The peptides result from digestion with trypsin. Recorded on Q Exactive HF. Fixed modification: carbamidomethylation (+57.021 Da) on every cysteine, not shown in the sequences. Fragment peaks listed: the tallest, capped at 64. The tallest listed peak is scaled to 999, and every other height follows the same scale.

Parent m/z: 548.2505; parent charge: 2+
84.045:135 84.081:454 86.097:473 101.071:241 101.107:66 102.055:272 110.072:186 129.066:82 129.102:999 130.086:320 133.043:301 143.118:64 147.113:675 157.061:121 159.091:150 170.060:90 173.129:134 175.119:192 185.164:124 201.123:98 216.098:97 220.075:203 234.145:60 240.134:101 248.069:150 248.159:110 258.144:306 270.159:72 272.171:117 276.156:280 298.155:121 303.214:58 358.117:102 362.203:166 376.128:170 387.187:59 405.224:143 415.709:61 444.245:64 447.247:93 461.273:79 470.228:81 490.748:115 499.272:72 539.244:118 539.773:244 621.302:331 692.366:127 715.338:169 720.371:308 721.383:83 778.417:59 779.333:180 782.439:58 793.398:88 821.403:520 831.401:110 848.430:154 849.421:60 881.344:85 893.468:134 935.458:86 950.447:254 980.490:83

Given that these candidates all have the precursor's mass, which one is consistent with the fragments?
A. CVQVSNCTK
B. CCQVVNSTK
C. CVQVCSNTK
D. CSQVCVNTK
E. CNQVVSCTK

Answer: D

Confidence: 0.99
Fragment assignments:
- imm. Q-NH3, 84.045
- imm. K-NH3, 84.081
- imm. Q, 101.071
- imm. K, 101.107
- y(1)-H2O, 129.102
- y(1)-NH3, 130.086
- a(1), 133.043
- y(1), 147.113
- a(2), 220.075
- b(2), 248.069
- y(2), 248.159
- b(3)-H2O, 358.117
- y(3), 362.203
- b(3), 376.128
- y(7)-H2O 2+, 415.709
- y(4)-NH3, 444.245
- y(4), 461.273
- precursor-H2O 2+, 539.244
- y(5), 621.302
- y(6), 720.371
- y(7)-NH3, 831.401
- y(7), 848.430
- y(8), 935.458